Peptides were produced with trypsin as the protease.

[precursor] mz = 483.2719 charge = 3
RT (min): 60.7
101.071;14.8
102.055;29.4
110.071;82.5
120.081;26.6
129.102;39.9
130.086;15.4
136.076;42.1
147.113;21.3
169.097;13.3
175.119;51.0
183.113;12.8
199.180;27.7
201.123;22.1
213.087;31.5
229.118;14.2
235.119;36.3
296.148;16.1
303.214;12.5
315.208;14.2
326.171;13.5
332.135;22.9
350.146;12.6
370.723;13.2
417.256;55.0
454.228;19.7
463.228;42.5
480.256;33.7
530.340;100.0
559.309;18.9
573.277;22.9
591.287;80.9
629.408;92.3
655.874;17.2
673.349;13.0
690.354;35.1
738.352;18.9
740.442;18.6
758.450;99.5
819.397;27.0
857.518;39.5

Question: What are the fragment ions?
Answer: 175.119 y_1+, 303.214 y_2+, 417.256 y_3+, 530.340 y_4+, 629.408 y_5+, 315.208 y_5++, 758.450 y_6+, 655.874 y_11++, 235.119 b_2+, 350.146 b_3+, 690.354 b_6+, 819.397 b_7+, 740.442 y_6-H2O+, 370.723 y_6-H2O++, 332.135 b_3-H2O+, 201.123 internal-EV-CO, 213.087 internal-PD, 229.118 internal-EV, 101.071 immonium Q, 102.055 immonium E, 110.071 immonium H

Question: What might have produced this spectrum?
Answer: HPDVQLEVLNKR 0.99

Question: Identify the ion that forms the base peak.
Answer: Peak m/z 530.340 -> y_4+: the last 4 residues (LNKR), charge 1+.

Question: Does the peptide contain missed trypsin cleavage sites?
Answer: 1 missed, following K11.

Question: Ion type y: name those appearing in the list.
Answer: y1, y2, y3, y4, y5, y6 and y11.

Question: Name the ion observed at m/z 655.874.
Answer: mz=655.874; ion=y_11++; description=the last 11 residues (PDVQLEVLNKR), charge 2+